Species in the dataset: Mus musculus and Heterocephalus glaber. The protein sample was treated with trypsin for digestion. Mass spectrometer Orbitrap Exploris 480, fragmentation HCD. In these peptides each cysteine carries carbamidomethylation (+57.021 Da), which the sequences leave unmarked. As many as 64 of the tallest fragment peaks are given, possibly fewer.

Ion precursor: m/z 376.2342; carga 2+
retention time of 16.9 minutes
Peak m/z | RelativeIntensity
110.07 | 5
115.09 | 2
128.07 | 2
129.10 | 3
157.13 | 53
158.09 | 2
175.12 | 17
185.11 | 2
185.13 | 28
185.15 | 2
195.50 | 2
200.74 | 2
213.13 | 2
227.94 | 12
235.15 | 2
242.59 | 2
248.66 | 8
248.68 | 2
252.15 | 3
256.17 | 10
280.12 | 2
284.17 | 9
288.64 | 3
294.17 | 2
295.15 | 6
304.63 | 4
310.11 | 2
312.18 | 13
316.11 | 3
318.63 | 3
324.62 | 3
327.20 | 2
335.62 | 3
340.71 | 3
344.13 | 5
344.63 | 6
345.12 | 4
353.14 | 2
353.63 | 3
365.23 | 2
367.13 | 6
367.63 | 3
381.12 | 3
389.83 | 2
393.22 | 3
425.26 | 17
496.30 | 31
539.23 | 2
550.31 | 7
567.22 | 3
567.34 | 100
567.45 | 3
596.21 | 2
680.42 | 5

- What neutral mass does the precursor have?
  750.454 Da, obtained as 2 × (m/z − 1.00728).

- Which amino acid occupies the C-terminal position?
  Arginine, symbol R.

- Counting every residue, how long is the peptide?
  The peptide has 7 residues.

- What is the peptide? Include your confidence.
  - ALAAIHR, probability 99%

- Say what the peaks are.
  567.34 (y5), 157.13 (a2), 496.30 (y4), 185.13 (b2), 425.26 (y3), 175.12 (y1), 312.18 (y2), 256.17 (b3), 284.17 (y5^2), 248.66 (y4^2), 550.31 (y5-NH3), 295.15 (y2-NH3), 110.07 (imm H), 680.42 (y6), 340.71 (y6^2), 393.22 (internal AAIH), 327.20 (b4), 158.09 (y1-NH3), 294.17 (y2-H2O)

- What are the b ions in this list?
  b2, b3 and b4.

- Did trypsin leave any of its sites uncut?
  None present.

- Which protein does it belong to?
  17beta-estradiol 17-dehydrogenase (GW7_20325, G5BSV1, Heterocephalus glaber), residues 278 to 284; the same sequence is also encoded elsewhere (other genes: 1).

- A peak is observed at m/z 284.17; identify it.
  m/z 284.17 = y5^2; the last 5 residues (AAIHR), charge 2+.